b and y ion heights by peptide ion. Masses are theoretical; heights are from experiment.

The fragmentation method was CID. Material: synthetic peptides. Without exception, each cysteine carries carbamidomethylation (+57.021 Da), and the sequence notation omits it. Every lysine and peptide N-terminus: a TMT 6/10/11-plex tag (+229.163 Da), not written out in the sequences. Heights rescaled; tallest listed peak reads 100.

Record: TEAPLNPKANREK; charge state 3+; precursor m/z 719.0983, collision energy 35
331.218 14 b1
376.276 28 y1
388.235 5 y4 2+
423.753 2 y5 2+
460.260 46 b2
505.318 9 y2
531.298 36 b3
602.382 4 y6 2+
628.350 6 b4
650.909 56 y7 2+
655.398 34 b8 2+
661.419 18 y3
690.916 15 b9 2+
707.930 63 y8 2+
741.434 11 b5
747.938 8 b10 2+
764.472 5 y9 2+
775.462 7 y4
812.999 100 y10 2+
825.988 14 b11 2+
846.500 7 y5
848.517 96 y11 2+
855.477 23 b6
890.510 22 b12 2+
913.038 53 y12 2+
952.530 2 b7
1203.757 1 y6
1300.810 10 y7
1309.788 2 b8
1414.853 2 y8

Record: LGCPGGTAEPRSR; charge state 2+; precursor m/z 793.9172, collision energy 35
262.151 4 y2
343.254 4 b1
400.276 4 b2
437.230 1 y8 2+
465.741 2 y9 2+
514.268 2 y10 2+
515.305 57 y4
560.306 19 b3
594.283 2 y11 2+
622.794 4 y12 2+
644.347 2 y5
657.359 2 b4
663.345 4 b11 2+
706.861 16 b12 2+
714.381 4 b5
771.402 54 b6
872.450 5 b7
873.454 2 y8
930.475 1 y9
943.487 5 b8
1027.528 12 y10
1072.529 100 b9
1169.582 1 b10
1187.559 2 y11
1244.580 4 y12
1325.683 4 b11
1412.715 6 b12

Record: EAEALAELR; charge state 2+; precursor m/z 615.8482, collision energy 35
175.119 5 y1
288.203 100 y2
359.213 20 b1
430.250 10 b2
488.283 3 y4
559.292 32 b3
601.367 3 y5
630.330 27 b4
672.404 19 y6
743.414 29 b5
801.446 5 y7
814.451 25 b6
872.484 14 y8
943.493 56 b7
1056.578 7 b8

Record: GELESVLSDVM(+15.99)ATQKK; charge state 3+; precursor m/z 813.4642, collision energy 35
287.192 6 b1
367.270 8 y2 2+
376.276 52 y1
416.234 28 b2
431.300 15 y3 2+
481.824 24 y4 2+
517.342 19 y5 2+
529.318 17 b3
590.860 11 y6 2+
640.394 100 y7 2+
658.361 35 b4
697.908 20 y8 2+
733.534 33 y2
741.424 22 y9 2+
745.393 21 b5
797.966 46 y10 2+
844.461 47 b6
847.500 5 y11 2+
861.592 16 y3
891.016 25 y12 2+
955.537 14 y13 2+
957.545 28 b7
962.640 27 y4
1012.079 15 y14 2+
1032.058 41 b15 2+
1033.677 18 y5
1044.578 12 b8
1076.600 8 y15 2+
1159.604 80 b9
1180.712 5 y6
1258.673 13 b10
1279.781 2 y7
1394.808 2 y8
1405.708 3 b11
1476.745 1 b12
1594.924 1 y10

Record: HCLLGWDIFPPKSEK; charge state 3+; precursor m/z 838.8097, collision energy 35
367.229 4 b1
376.276 8 y1
377.218 4 b4 2+
405.728 2 b5 2+
475.308 4 y4 2+
498.768 5 b6 2+
505.318 2 y2
523.834 10 y5 2+
527.260 5 b2
556.281 38 b7 2+
572.361 100 y6 2+
592.350 5 y3
612.823 6 b8 2+
640.344 9 b3
645.895 16 y7 2+
686.358 4 b9 2+
702.437 25 y8 2+
734.884 1 b10 2+
753.428 16 b4
759.950 4 y9 2+
810.449 11 b5
852.990 2 y10 2+
881.501 7 y11 2+
938.043 5 y12 2+
949.608 3 y4
962.039 4 b12 2+
994.585 5 y13 2+
996.529 6 b6
1005.555 1 b13 2+
1046.661 11 y5
1070.077 8 b14 2+
1074.600 10 y14 2+
1111.556 22 b7
1143.714 46 y6
1224.640 8 b8
1290.782 4 y7
1371.708 21 b9
1518.893 7 y9

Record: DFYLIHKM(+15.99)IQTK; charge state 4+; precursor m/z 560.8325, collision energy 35
376.276 15 y1
433.254 38 y5 2+
453.944 62 y7 3+
459.276 100 b7 3+
477.323 46 y2
492.266 23 b2
508.288 92 b8 3+
509.782 46 b6 2+
545.983 92 b9 3+
588.669 54 b10 3+
605.382 62 y3
611.883 69 y6 2+
632.711 8 y11 3+
655.329 31 b3
680.413 69 y7 2+
688.411 8 b7 2+
718.466 23 y4
736.955 8 y8 2+
761.928 23 b8 2+
768.413 54 b4
865.501 15 y5
881.497 54 b5
882.500 23 b10 2+